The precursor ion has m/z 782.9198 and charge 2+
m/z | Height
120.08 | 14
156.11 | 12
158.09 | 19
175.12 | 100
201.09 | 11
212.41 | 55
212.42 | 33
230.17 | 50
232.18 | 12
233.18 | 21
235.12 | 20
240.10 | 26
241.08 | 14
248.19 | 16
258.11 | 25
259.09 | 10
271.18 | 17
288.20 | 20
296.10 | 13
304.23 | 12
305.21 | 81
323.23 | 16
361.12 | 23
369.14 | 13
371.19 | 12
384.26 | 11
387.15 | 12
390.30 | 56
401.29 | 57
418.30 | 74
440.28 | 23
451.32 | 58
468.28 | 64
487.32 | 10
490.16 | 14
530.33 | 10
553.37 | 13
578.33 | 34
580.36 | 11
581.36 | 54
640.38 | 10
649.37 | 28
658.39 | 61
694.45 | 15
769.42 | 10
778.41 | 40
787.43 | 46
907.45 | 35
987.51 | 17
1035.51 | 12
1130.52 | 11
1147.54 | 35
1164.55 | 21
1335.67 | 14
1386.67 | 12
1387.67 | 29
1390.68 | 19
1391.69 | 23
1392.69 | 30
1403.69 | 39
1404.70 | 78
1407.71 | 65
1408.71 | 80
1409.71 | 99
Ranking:
- [TMTpro]-LC[Carbamidomethyl]AEEQELLR [very high]
Modified residues: a TMTpro tag on the N-terminus and carbamidomethylation on C2; Elemental formula: C60[13C]7H114N16[15N]2O22S; Calculated mass: 1563.8251 Da; Mass error: -0.1 ppm; Bond coverage: 9 of 9; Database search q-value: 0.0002; From protein: CDC16 cell division cycle 16 homolog (S. cerevisiae) (Cdc16, Q4V884); Location: 193-202; Taxon: Rattus norvegicus
What each peak is: y1-NH3 158.09 | y1 175.12 | y2-NH3 271.18 | y2 288.20 | tag ion 305.21 | internal C[Carbamidomethyl]AE 361.12 | internal EEQ-H2O 369.14 | internal QEL 371.19 | y3-NH3 384.26 | internal EEQ 387.15 | a1 390.30 | y3 401.29 | b1 418.30 | internal C[Carbamidomethyl]AEE 490.16 | y4 530.33 | b2 578.33 | y5-H2O 640.38 | b3 649.37 | y5 658.39 | y6-H2O 769.42 | b4 778.41 | y6 787.43 | b5 907.45 | y8 987.51 | b6 1035.51 | y9-NH3 1130.52 | y9 1147.54 | b7 1164.55

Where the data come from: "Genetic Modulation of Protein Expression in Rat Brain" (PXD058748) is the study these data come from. The analysed material came from Rattus norvegicus. Recorded for this sample: material: whole brain. Digestion: trypsin. Spectra were acquired by HCD fragmentation; the instrument was Orbitrap Fusion.